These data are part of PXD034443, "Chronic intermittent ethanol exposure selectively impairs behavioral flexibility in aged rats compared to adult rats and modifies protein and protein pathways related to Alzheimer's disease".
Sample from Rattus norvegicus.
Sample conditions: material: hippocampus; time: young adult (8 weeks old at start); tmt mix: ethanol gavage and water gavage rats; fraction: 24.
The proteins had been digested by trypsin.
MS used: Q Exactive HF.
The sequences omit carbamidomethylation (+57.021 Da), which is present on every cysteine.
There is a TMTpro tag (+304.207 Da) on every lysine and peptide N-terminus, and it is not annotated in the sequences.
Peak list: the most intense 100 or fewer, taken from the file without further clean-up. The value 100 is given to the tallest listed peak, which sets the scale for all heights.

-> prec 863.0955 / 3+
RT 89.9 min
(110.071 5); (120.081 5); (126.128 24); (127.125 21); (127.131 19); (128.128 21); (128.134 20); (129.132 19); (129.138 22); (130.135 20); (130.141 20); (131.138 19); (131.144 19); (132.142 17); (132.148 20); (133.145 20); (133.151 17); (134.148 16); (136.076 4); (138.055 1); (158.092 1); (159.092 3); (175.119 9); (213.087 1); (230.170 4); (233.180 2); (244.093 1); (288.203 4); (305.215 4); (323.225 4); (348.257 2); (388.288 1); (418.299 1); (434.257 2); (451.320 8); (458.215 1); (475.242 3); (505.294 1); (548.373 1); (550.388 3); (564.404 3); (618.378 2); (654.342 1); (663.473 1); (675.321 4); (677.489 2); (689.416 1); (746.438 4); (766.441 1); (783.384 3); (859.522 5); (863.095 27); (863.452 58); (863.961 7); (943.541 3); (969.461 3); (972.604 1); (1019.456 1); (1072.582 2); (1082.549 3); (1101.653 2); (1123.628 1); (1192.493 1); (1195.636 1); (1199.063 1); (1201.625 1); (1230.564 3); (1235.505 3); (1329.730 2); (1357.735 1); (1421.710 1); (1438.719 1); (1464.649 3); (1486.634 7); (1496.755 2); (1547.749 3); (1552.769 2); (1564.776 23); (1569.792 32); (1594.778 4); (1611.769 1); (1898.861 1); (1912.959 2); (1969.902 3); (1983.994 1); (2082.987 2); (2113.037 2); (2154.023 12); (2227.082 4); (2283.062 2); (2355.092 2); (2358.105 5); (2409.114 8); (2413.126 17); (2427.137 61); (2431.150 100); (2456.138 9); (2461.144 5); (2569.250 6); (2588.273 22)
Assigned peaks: y1 +R = 175.119 | y3 +NW = 475.242 | y5 +AE = 675.321 | y8 +SQE = 1019.456 | y12 = 1464.649 | y16 = 1898.861 | y17 +A = 1969.902 | y18 +L = 2082.987 | y19 +A = 2154.023 | b1 +E = 434.257 | b2 +A = 505.294 | b3 +L = 618.378 | b4 +A = 689.416 | b5 +G = 746.438 | b6 +L = 859.522 | b7 +L = 972.604 | b8 +E(na) = 1123.628 | b10 +AY = 1357.735 | b15 = 1912.959 | b16 +A = 1983.994 | b17 +E = 2113.037 | b18 +N = 2227.082 | y1-NH3 = 158.092 | y3-NH3 = 458.215 | a10 = 1329.730 | prec+++ = 863.095 | immonium Y = 136.076 | immonium W = 159.092 | tag ion = 305.215 | tag reporter = 126.128 | tag reporter = 127.125 | tag reporter = 127.131 | tag reporter = 128.128 | tag reporter = 128.134 | tag reporter = 129.132 | tag reporter = 129.138 | tag reporter = 130.135 | tag reporter = 130.141 | tag reporter = 131.138 | tag reporter = 131.144 | tag reporter = 132.142 | tag reporter = 132.148 | tag reporter = 133.145 | tag reporter = 133.151 | tag reporter = 134.148
Leading candidate: EALAGLLEAYPNSQEAENWR plus a sodium ion in place of a proton (+21.982 Da), site not determined [very likely, 90%]
From protein: Microtubule-actin cross-linking factor 1 (Macf1, D3ZHV2); Protein's organism: Rattus norvegicus; Observed mass: 2586.265 Da